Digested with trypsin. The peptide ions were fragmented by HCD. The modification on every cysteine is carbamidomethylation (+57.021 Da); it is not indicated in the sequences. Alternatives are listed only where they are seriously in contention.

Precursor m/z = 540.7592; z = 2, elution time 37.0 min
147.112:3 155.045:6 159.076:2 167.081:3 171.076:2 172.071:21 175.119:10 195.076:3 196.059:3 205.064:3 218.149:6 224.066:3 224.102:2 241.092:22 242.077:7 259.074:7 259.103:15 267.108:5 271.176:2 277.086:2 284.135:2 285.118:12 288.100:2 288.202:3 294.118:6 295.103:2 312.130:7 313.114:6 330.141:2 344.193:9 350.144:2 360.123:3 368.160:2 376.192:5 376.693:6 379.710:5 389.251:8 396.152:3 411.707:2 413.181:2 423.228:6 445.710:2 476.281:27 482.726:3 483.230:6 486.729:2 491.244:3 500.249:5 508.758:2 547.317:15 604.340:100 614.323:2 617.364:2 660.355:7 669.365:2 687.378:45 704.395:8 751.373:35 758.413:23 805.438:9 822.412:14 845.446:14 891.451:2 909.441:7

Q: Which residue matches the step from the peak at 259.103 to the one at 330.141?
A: The gap equals 71.038 and corresponds to alanine (A), which has a residue mass of 71.037.

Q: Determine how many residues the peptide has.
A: A total of 11 residues.

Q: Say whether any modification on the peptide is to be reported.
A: Yes, the peptide has oxidation on M5.

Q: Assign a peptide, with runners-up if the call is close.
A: GNSAM[Oxidation]GASTLR (high, 99%)

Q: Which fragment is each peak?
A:
m/z 604.34: y6
m/z 687.38: y7-CH4SO
m/z 751.37: y7
m/z 476.28: y4
m/z 758.41: y8-CH4SO
m/z 241.09: b3-H2O
m/z 172.07: b2
m/z 547.32: y5
m/z 259.10: b3
m/z 845.45: y9-CH4SO
m/z 822.41: y8
m/z 175.12: y1
m/z 344.19: y7-CH4SO^2
m/z 389.25: y3
m/z 242.08: b3-NH3
m/z 312.13: b4-H2O
m/z 909.44: y9
m/z 155.05: b2-NH3
m/z 313.11: b4-NH3
m/z 379.71: y8-CH4SO^2
m/z 376.19: y7^2
m/z 288.20: y2
m/z 205.06: int. M[Oxidation]G
m/z 411.71: y8^2
m/z 271.18: y2-NH3
m/z 330.14: b4
m/z 508.76: prec-CH4SO^2
m/z 159.08: int. SA